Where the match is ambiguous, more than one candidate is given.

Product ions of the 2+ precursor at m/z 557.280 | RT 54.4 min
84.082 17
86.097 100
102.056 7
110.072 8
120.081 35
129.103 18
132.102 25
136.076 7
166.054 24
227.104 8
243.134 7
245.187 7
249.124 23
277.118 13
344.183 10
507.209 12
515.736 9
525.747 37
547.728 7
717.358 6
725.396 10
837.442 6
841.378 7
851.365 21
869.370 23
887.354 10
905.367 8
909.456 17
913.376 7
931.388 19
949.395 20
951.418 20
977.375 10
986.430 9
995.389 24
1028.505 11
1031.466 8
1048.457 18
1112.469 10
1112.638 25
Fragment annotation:
immonium L/I 86.10
immonium F 120.08
y1 132.10
b7 869.37
a2 249.12
b7-H2O 851.37
immonium K-NH3 84.08
b2 277.12
ETI internal 344.18
immonium E 102.06
a7 841.38
y2 245.19
y7 837.44
Match: FEM(+15.99)SKETII
Estimated probability: 0.90
Formula: C49H80N10O17S; Explained intensity: 45%; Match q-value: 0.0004; Source protein: Protein ECT2 (ECT2, Q9H8V3); Measured neutral mass: 1112.545 Da; Order not shown by the fragments: F1-E2, M3-T7

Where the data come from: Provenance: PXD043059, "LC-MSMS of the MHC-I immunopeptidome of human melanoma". Sample: Homo sapiens. Sample details: extract: MHC class I immunoprecipitated peptides. These peptides were analyzed without prior protease digestion. Mass spectrometer used: orbitrap.